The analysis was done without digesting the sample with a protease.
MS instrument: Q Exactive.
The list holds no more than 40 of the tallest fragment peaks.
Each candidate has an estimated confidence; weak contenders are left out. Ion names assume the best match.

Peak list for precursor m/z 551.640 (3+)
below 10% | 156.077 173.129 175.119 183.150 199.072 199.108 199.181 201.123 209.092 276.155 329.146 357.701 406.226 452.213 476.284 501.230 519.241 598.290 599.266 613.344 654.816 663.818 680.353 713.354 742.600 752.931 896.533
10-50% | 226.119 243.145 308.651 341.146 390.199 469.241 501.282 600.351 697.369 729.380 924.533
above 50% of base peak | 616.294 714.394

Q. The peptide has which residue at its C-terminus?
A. It is glutamate (E).

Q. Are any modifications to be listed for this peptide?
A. None to report.

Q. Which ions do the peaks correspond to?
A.
276.155: y2 +KE
390.199: y3 +N
519.241: y4 +E
616.294: y5 +P
308.651: y5^2
729.380: y6 +I
501.282: b5
600.351: b6 +V
714.394: b7 +N
357.701: b7^2
406.226: b8^2 +P
924.533: b9 +L
501.230: y4-18
599.266: y5-17
697.369: b7-17
896.533: a9
226.119: int. GPA
243.145: int. NK
341.146: int. PEN
469.241: int. PENK

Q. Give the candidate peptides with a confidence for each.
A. KGPAFVNPLIPENKE
Probability correct: 99%

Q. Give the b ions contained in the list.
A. b5, b6, b7, b8 and b9.